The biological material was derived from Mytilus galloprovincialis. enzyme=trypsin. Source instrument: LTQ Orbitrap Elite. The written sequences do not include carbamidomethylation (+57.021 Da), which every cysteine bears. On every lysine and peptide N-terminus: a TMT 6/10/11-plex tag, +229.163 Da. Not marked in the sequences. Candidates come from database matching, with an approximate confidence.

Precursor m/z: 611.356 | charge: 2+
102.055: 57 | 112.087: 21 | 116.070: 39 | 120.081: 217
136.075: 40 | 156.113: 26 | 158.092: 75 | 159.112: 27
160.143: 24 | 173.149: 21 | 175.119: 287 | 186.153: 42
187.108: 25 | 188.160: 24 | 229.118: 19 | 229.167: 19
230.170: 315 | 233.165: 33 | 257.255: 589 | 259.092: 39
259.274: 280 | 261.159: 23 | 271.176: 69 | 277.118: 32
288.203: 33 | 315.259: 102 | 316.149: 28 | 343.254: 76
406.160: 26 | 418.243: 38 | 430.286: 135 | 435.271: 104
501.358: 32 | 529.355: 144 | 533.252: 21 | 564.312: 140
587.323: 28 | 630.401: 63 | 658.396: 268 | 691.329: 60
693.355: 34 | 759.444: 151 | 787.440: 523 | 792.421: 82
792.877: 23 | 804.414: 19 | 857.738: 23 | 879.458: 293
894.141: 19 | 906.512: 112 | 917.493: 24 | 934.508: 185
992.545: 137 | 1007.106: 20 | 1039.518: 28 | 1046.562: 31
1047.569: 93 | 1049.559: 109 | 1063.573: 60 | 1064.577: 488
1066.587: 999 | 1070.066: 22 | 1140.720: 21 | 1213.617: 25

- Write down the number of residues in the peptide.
  Residue count: 8.

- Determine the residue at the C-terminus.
  Arginine [R].

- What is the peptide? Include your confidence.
  LSVEEFLR
Confidence: confident

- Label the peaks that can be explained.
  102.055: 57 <Imm-E> | 112.087: 21 <Imm-R-NH3> | 116.070: 39 <unknown> | 120.081: 217 <Imm-F>
136.075: 40 <unknown> | 156.113: 26 <unknown> | 158.092: 75 <y1-NH3> | 159.112: 27 <unknown>
160.143: 24 <unknown> | 173.149: 21 <unknown> | 175.119: 287 <y1> | 186.153: 42 <unknown>
187.108: 25 <unknown> | 188.160: 24 <unknown> | 229.118: 19 <unknown> | 229.167: 19 <unknown>
230.170: 315 <whole tag> | 233.165: 33 <unknown> | 257.255: 589 <unknown> | 259.092: 39 <unknown>
259.274: 280 <unknown> | 261.159: 23 <unknown> | 271.176: 69 <y2-NH3> | 277.118: 32 <unknown>
288.203: 33 <y2> | 315.259: 102 <a1> | 316.149: 28 <SVE internal> | 343.254: 76 <b1>
406.160: 26 <EEF internal> | 418.243: 38 <y3-NH3> | 430.286: 135 <b2> | 435.271: 104 <y3>
501.358: 32 <a3> | 529.355: 144 <b3> | 533.252: 21 <unknown> | 564.312: 140 <y4>
587.323: 28 <unknown> | 630.401: 63 <a4> | 658.396: 268 <b4> | 691.329: 60 <unknown>
693.355: 34 <y5> | 759.444: 151 <a5> | 787.440: 523 <b5> | 792.421: 82 <y6>
792.877: 23 <unknown> | 804.414: 19 <unknown> | 857.738: 23 <unknown> | 879.458: 293 <y7>
894.141: 19 <unknown> | 906.512: 112 <a6> | 917.493: 24 <unknown> | 934.508: 185 <b6>
992.545: 137 <unknown> | 1007.106: 20 <unknown> | 1039.518: 28 <unknown> | 1046.562: 31 <unknown>
1047.569: 93 <unknown> | 1049.559: 109 <unknown> | 1063.573: 60 <unknown> | 1064.577: 488 <unknown>
1066.587: 999 <unknown> | 1070.066: 22 <unknown> | 1140.720: 21 <unknown> | 1213.617: 25 <unknown>

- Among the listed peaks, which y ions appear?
  y1, y2, y3, y4, y5, y6 and y7.